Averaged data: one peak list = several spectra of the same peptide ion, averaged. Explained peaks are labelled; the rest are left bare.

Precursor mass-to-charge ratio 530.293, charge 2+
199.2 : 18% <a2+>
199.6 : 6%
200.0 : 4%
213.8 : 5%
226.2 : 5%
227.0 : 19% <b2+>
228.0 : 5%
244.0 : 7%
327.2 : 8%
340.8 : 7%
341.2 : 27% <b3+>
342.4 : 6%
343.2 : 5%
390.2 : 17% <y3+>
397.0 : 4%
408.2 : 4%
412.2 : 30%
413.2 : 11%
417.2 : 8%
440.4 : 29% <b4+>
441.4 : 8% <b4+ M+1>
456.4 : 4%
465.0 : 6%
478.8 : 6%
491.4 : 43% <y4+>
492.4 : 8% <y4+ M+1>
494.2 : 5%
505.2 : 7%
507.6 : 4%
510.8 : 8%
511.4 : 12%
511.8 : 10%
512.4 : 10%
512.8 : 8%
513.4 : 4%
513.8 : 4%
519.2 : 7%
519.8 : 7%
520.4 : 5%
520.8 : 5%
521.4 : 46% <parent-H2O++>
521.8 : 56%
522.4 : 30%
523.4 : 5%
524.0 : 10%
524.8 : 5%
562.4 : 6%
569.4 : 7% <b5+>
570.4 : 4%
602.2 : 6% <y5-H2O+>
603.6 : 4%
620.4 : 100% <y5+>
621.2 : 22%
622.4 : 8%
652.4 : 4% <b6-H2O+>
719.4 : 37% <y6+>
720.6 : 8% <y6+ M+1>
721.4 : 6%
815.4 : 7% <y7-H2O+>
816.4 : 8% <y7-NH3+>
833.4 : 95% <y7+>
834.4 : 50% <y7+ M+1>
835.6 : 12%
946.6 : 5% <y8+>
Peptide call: ILNVETNTR
Assignment confidence: 99%
Could also be: none
Modified residues: none
Formula: C44H78N14O16
Order taken from the database: N7-R9

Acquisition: Sampled organism(s): Danio rerio. Fragmentation type: CID. Fragment m/z values are accurate only to about 0.5.